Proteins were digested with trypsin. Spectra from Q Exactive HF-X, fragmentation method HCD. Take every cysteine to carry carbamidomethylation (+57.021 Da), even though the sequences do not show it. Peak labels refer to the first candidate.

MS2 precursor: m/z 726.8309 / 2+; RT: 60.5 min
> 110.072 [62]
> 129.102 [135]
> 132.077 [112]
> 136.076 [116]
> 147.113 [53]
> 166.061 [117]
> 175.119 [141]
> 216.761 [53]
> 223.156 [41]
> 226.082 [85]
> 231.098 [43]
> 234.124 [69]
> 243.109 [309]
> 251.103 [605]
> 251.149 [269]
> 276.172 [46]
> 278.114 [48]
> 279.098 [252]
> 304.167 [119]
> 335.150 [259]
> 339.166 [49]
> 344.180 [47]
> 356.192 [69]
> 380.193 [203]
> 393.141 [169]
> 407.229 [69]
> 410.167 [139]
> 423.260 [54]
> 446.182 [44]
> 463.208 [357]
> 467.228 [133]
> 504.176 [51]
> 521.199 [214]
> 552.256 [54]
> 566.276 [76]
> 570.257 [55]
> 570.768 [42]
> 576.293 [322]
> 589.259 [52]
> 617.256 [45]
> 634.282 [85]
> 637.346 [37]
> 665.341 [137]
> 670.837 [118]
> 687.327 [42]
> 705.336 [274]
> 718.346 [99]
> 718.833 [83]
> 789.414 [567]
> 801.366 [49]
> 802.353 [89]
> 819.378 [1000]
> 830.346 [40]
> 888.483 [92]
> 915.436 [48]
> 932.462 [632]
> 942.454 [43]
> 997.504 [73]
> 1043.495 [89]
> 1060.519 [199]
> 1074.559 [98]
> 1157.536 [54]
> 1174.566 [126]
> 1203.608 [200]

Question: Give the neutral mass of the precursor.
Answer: The neutral mass is 1451.647 Da, from (m/z − 1.00728) × 2.

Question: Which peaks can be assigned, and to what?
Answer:
175.119,y1
335.150,y2
463.208,y3
576.293,y4
705.336,y5
819.378,y6
932.462,y7
1060.519,y8
1174.566,y9
279.098,b2
393.141,b3
521.199,b4
634.282,b5
446.182,y3-NH3
687.327,y5-H2O
801.366,y6-H2O
802.353,y6-NH3
915.436,y7-NH3
1043.495,y8-NH3
1157.536,y9-NH3
504.176,b4-NH3
617.256,b5-NH3
251.103,a2
243.109,NQ internal
278.114,YN internal
356.192,NQL internal
136.076,Y immonium

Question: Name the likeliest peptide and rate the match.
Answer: DYNQLNELQCR (prob. 0.99)
Probable second peptide in the scan: IHEWVPPSTPYK, 2+, precursor 727.37. Ions: y1 147.113, b2 251.149, b3 380.193, y3 407.229, b4 566.276, b5 665.341, y7 789.414, y8 888.483, y9 1074.559, y10 1203.608